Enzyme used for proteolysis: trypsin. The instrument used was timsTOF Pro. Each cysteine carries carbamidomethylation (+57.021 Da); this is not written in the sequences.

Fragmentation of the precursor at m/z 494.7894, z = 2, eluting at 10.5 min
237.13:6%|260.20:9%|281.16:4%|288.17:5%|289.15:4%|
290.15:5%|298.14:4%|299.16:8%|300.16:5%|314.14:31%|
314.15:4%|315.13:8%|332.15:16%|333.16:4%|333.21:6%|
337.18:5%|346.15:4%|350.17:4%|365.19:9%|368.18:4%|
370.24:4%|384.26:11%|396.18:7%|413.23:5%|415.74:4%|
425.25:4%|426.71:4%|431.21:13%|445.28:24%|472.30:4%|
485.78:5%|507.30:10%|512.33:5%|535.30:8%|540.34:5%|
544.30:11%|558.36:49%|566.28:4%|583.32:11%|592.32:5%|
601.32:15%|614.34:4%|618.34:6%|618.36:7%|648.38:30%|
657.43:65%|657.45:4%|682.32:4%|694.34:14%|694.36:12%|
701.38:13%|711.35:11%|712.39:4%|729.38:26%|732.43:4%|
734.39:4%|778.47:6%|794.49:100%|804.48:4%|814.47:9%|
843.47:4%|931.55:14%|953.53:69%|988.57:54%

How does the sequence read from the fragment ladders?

The precursor, m/z 494.7894 with charge state 2+, has neutral mass 987.564 Da.

Here is the y series, read from the C-terminus and starting from water plus a proton (19.018):
y2 260.20: +241.18 = a gap that may be K + L/I (this step gives no order)
y4 445.28: +185.08 = a gap that may be A + N, or G + Q (this step gives no order)
y5 558.36: +113.08 = L/I
y6 657.43: +99.07 = V
y7 794.49: +137.06 = H
y8 931.55: +137.06 = H
Gap from the last y ion to MH+: 57.02 = G

Stepping through the b ions from the N-terminus, beginning from a proton (1.007):
b 332.15: +331.14 = residues not identified by this step
b 431.21: +99.06 = V
b 544.30: +113.09 = L/I
b 601.32: +57.02 = G
b 729.38: +128.06 = Q
Subtract the last b ion from the whole peptide (MH+, less water): 241.18 = a gap that may be K + L/I (this step gives no order)

The steps fix GHHVLGQ<241.18>, where a mass stands for residues that they leave open. L is written for L/I.

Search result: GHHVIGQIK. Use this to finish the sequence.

241.18 Da is IK, whose residues add up to 241.179.
Total: 987.561 Da calculated, 987.564 Da from the precursor.

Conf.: 0.99
Matched peaks: 237.13 = internal HV | 260.20 = y(2) | 314.14 = b(3)-H2O | 332.15 = b(3) | 365.19 = b(7)++ | 370.24 = y(3)-H2O | 413.23 = b(8)-NH3++ | 431.21 = b(4) | 445.28 = y(4) | 485.78 = p-H2O++ | 544.30 = b(5) | 558.36 = y(5) | 583.32 = b(6)-H2O | 601.32 = b(6) | 657.43 = y(6) | 701.38 = a(7) | 729.38 = b(7) | 794.49 = y(7) | 931.55 = y(8) | 988.57 = p